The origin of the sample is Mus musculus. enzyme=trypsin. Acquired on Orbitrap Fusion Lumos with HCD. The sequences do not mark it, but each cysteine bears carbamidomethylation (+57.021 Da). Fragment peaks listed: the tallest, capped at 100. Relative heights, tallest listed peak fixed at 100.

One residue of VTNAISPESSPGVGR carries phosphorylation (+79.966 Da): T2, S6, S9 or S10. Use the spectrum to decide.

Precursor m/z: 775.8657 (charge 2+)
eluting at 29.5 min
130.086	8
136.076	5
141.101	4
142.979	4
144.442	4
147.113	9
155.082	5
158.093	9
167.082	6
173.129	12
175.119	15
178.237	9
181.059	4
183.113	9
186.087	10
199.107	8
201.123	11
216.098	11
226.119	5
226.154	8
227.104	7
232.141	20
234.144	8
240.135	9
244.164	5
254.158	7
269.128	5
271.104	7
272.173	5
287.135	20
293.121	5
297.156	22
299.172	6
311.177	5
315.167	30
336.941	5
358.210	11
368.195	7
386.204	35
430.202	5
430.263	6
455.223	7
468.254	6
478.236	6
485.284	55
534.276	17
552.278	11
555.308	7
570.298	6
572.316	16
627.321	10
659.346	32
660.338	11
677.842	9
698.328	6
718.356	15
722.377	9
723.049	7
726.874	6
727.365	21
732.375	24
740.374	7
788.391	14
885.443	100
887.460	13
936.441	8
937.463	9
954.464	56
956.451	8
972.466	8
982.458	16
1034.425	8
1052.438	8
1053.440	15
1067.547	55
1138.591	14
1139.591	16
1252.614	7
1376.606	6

Site assignment: S6 (VTNAIS[Phospho]PESSPGVGR). The fragment evidence, y7 at 659.346, y8 at 788.391 and y9 at 885.443, agrees with S6 but not with S9. For b2 at 201.123, b3 at 315.167 and b4 at 386.204, S6 gives a match and placement on T2 gives none. ion(s): y6 at 572.316, y7 at 659.346 and y9 at 885.443 | fits: S6 | does not fit: S10.

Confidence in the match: secure
Matched peaks: internal PG (155.08) | y1-NH3 (158.09) | a2 (173.13) | y1 (175.12) | b2-H2O (183.11) | internal NA (186.09) | internal PE-CO (199.11) | b2 (201.12) | internal TN (216.10) | internal PE (227.10) | y2 (232.14) | internal TNA (287.14) | b3-H2O (297.16) | internal NAI (299.17) | b3 (315.17) | a4 (358.21) | b4-H2O (368.20) | b4 (386.20) | y5-NH3 (468.25) | y5 (485.28) | y11-H3PO4(2+) (534.28) | y6 (572.32) | y7 (659.35) | precursor-H3PO4(2+) (726.87) | y8 (788.39) | y9 (885.44) | y10-H3PO4 (954.46) | y10-H2O (1034.43) | y10 (1052.44) | y11-H3PO4 (1067.55) | y12-H3PO4 (1138.59) | y12-H3PO4+i (1139.59) | b14 (1376.61)